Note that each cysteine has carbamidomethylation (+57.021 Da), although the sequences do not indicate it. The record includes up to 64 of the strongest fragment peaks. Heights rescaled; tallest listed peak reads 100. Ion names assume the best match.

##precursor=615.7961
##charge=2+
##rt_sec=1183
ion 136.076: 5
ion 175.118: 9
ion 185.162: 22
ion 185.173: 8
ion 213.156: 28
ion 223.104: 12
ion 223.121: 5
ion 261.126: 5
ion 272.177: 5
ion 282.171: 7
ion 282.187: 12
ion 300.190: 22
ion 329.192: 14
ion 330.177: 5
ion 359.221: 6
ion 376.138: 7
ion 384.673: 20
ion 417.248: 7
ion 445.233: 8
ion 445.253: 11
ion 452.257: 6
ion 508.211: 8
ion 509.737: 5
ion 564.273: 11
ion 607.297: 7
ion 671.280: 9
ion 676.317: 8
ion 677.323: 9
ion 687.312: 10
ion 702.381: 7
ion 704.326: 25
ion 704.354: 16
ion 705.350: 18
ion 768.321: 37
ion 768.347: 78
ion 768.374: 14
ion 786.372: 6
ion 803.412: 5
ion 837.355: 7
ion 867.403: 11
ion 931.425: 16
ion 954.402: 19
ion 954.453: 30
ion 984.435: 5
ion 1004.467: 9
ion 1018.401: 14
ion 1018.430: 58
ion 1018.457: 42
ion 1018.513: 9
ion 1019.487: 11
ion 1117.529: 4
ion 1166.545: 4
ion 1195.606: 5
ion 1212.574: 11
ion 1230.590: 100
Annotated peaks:
175.118 y1 +R
508.211 y4 +DM[Oxidation]A
671.280 y5 +Y
768.347 y6 +P
384.673 y6++
1018.430 y8 +SY
213.156 b2 +LV
300.190 b3 +S
329.192 y3-CH4SO
867.403 y7-CH4SO
445.253 b4-H2O
705.350 b6-H2O
185.162 a2
136.076 immonium Y
First choice: LVSYPYDM[Oxidation]AR 99%
Elemental formula: C55H83N13O17S; Theoretical neutral mass: 1229.5751 Da; Intensity explained: 37%; Bond coverage: 6 of 9; Protein: Adipocyte enhancer-binding protein 1 (Aebp1, Q640N1); Protein positions: 759-768

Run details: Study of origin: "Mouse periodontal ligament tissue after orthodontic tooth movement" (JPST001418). The sample originates from Mus musculus. The sample: strain: C57BL/6J; material: periodontal ligament, mesial side (compression); treatment: orthodontic tooth movement (Ni-Ti coil spring, 25 gf); time: 14 days. Proteolytic enzyme: trypsin. Spectra from TripleTOF 5600.